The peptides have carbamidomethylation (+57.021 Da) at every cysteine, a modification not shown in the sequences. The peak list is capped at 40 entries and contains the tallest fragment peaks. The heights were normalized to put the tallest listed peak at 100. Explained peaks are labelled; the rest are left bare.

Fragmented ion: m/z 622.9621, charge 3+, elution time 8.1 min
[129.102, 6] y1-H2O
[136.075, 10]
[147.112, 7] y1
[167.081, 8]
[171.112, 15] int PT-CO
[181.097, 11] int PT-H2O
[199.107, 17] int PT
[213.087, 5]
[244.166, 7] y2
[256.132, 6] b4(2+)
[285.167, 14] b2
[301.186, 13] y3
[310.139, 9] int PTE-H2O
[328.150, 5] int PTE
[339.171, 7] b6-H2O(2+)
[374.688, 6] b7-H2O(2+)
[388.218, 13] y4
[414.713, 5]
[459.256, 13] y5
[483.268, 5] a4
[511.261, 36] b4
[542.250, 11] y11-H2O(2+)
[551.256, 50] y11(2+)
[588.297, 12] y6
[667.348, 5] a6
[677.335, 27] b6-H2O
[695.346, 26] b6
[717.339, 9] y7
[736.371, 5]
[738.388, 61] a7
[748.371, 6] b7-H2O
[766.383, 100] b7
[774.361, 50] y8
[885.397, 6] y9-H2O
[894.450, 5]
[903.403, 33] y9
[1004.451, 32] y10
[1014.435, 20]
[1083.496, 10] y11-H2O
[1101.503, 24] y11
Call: RQPEPSAPTEGEEASGPK
Reliability: 0.90
Intensity explained: 92%
Protein match: Paralemmin-3 (PALM3, A6NDB9)
Organism: Homo sapiens
Order not shown by the fragments: R1-Q2, P3-E4, P5-S6

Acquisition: The material is from Homo sapiens. Frag. method: HCD.